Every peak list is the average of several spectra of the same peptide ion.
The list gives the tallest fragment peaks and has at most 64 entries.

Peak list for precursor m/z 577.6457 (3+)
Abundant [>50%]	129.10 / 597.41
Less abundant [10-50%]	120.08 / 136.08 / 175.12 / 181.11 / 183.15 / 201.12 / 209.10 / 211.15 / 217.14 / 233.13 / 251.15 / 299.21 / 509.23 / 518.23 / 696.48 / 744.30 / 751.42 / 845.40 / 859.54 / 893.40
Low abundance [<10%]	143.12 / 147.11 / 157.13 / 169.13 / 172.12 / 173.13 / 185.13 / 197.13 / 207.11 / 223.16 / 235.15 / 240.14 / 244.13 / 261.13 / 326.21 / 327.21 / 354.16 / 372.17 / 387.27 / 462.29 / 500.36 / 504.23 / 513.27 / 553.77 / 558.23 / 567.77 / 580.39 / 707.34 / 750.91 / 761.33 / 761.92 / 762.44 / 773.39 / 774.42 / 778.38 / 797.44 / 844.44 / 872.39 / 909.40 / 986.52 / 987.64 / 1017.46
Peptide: HAYGEGEKYVPLVLR, probability 0.99
PTMs: none; Chemical formula: C80H123N21O22; Calculated monoisotopic mass: 1729.9152 Da; Explained intensity: 54%; Cleavages seen: 11 of 14; Protein: N-methyl-L-tryptophan oxidase (solA, P40874); Residues: 52-66; Protein's organism: Escherichia coli; Order not fixed by the main ion series: G4-E5, G6-E7, V13-L14
Annotation: 175.12 (y1); 387.27 (y3); 500.36 (y4); 597.41 (y5); 299.21 (y5^2+); 696.48 (y6); 859.54 (y7); 987.64 (y8); 761.92 (y13^2+); 797.44 (y14^2+); 209.10 (b2); 372.17 (b3); 558.23 (b5); 744.30 (b7); 872.39 (b8); 518.23 (b9^2+); 567.77 (b10^2+); 580.39 (y5-NH3); 354.16 (b3-H2O); 509.23 (b9-H2O^2+); 181.11 (a2); 169.13 (VP-CO internal); 183.15 (PL-CO internal); 197.13 (VP internal); 211.15 (PL internal); 136.08 (Y immonium)

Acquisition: The sample derives from Escherichia coli. Fragmentation was done with HCD.